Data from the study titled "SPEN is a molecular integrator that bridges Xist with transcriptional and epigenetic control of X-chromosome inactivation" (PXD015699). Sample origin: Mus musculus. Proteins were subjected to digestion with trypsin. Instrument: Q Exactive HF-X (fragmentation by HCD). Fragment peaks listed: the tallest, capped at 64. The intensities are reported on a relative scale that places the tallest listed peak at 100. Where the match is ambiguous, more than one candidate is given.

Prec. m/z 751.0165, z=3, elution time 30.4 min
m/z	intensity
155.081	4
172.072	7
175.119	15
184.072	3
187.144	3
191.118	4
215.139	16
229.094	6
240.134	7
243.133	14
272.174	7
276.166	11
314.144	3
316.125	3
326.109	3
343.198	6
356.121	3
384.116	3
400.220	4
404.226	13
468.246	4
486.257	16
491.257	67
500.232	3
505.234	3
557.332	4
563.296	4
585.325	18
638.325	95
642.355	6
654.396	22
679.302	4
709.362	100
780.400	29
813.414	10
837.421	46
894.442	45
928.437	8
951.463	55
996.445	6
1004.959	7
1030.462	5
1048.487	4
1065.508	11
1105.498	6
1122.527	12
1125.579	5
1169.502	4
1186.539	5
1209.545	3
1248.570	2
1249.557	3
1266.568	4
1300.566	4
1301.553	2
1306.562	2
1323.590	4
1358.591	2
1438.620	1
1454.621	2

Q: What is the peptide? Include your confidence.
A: IEKDVGGNN[+0.9840]GGSGNGGGAAFSQTR (very strong, 98%)

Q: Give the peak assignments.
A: 175.119 -> y1 | 276.166 -> y2 | 404.226 -> y3 | 491.257 -> y4 | 638.325 -> y5 | 709.362 -> y6 | 780.400 -> y7 | 837.421 -> y8 | 894.442 -> y9 | 951.463 -> y10 | 1065.508 -> y11 | 1122.527 -> y12 | 1209.545 -> y13 | 1266.568 -> y14 | 1323.590 -> y15 | 1438.620 -> y16 | 1004.959 -> y22^2+ | 243.133 -> b2 | 486.257 -> b4 | 585.325 -> b5 | 813.414 -> b8 | 928.437 -> b9 | 1186.539 -> b13 | 1300.566 -> b14 | 679.302 -> b15^2+ | 1048.487 -> y11-NH3 | 1105.498 -> y12-NH3 | 1248.570 -> y14-H2O | 1249.557 -> y14-NH3 | 1306.562 -> y15-NH3 | 996.445 -> y22-NH3^2+ | 468.246 -> b4-H2O | 1169.502 -> b13-NH3 | 1454.621 -> b17-NH3 | 1030.462 -> b23-NH3^2+ | 215.139 -> a2 | 557.332 -> a5 | 172.072 -> internal-GN | 229.094 -> internal-GGN | 316.125 -> internal-GSGN | 343.198 -> internal-KDV | 400.220 -> internal-KDVG